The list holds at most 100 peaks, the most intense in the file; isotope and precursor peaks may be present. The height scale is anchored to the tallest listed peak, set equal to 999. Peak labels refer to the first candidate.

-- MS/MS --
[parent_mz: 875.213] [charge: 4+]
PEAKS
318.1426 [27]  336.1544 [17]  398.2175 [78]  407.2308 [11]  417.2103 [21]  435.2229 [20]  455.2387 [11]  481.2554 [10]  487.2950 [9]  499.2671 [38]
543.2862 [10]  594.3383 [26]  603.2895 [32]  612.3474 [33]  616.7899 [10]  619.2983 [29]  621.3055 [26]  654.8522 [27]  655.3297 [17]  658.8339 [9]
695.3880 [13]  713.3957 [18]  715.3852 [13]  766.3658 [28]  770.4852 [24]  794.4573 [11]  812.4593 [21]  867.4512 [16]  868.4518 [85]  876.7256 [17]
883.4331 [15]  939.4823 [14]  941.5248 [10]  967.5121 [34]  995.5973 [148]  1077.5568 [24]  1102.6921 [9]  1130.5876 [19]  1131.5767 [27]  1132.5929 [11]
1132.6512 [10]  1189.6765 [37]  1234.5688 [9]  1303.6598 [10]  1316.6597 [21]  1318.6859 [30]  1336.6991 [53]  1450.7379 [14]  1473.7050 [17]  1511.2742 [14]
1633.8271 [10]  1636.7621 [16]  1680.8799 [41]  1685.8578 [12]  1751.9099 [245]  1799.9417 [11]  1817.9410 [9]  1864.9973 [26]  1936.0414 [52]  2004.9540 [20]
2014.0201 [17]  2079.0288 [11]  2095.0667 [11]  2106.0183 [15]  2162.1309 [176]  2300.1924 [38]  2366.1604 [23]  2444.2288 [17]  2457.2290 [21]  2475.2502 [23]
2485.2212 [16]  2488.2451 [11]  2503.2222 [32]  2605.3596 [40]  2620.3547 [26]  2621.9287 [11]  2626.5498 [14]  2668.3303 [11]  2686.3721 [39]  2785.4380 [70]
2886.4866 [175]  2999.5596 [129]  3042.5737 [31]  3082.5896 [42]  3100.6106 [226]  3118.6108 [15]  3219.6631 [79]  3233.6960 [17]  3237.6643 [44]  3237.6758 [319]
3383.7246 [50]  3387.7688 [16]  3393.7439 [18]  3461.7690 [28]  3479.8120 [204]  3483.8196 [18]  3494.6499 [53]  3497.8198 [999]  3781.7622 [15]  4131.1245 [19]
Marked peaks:
487.2950	y4
770.4852	y7 +AVL
995.5973	y9 +PQ
1132.6512	y10 +H
1189.6765	y11 +G
1680.8799	y16
1751.9099	y17 +A
1864.9973	y18 +L
1936.0414	y19 +A
2162.1309	y21 +PE
2686.3721	y26
2785.4380	y27 +V
2886.4866	y28 +T
2999.5596	y29 +L
3100.6106	y30 +T
3237.6758	y31 +H
398.2175	b3 +LFH
499.2671	b4 +T
612.3474	b5 +L
713.3957	b6 +T
812.4593	b7 +V
1336.6991	b12
1633.8271	b15 +PEA
1817.9410	b17 +LA
2366.1604	b23
2503.2222	b24 +H
867.4512	y17-H2O²⁺
2668.3303	y26-H2O
3082.5896	y30-H2O
3219.6631	y31-H2O
481.2554	b4-H2O
594.3383	b5-H2O
695.3880	b6-H2O
794.4573	b7-H2O
1318.6859	b12-H2O
1799.9417	b17-H2O
2485.2212	b24-H2O
2475.2502	a24
3497.8198	precursor
Putative IDs: {"LFHTLTVQASTHPEALAGTGFEGHPQAVLQAIR": "99%"}
Formula: C157H245N45O46; Backbone bonds with an ion: 16 of 32; Organism: Mus musculus; Measured neutral mass: 3496.823 Da; Order not fixed by the main ion series: L1-F2, Q8-H12, P13-E14, G18-E22, P25-Q26, A27-L29, Q30-R33

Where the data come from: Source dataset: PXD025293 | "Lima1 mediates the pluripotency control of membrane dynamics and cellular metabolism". The biological material was derived from Mus musculus. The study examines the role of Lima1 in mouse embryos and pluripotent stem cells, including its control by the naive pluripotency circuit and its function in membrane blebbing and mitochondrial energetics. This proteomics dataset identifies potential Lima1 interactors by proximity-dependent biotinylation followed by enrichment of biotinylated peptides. Experimental condition: treatment: proximity-dependent biotinylation of Lima1 interactors; extract: anti-biotin antibody enrichment of biotinylated peptides. Cleavage enzyme: trypsin. Acquisition was done on timsTOF Pro. Fragment peaks have been charge-reduced to 1+ wherever their charge could be determined.